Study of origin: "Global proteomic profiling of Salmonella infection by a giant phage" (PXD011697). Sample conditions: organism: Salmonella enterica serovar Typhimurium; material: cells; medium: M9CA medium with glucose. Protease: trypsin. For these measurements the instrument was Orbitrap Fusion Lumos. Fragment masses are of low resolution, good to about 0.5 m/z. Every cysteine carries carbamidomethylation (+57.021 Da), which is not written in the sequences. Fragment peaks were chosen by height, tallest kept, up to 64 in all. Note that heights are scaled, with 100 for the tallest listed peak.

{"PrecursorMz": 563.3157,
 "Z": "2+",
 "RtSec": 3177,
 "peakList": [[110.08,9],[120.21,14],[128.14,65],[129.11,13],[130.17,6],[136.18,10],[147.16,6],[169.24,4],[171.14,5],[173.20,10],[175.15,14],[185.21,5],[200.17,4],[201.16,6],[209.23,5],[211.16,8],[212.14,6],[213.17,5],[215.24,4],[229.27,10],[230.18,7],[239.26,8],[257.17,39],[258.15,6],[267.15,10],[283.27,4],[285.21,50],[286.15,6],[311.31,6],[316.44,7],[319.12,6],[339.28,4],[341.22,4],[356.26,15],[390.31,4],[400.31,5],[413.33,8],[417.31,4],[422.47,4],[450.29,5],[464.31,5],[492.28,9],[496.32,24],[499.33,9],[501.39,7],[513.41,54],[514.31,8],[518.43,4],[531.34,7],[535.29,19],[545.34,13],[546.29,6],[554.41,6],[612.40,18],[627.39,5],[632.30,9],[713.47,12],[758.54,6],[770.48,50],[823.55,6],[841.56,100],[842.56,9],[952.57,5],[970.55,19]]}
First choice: (+42.01)-IEAGTVPLQR, high
Mass error: -1.9 ppm; Explained intensity: 62%; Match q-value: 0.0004; Observed mass: 1124.617 Da; Residues the ladder does not order: P7-Q9
Peaks accounted for:
175.15: y1
513.41: y4
612.40: y5
713.47: y6
770.48: y7
841.56: y8
970.55: y9
285.21: b2
356.26: b3
413.33: b4
514.31: b5
952.57: y9-H2O
267.15: b2-H2O
128.14: a1
257.17: a2
496.32: b5-H2O or y4-NH3
554.41: prec-H2O^2
842.56: y8 13C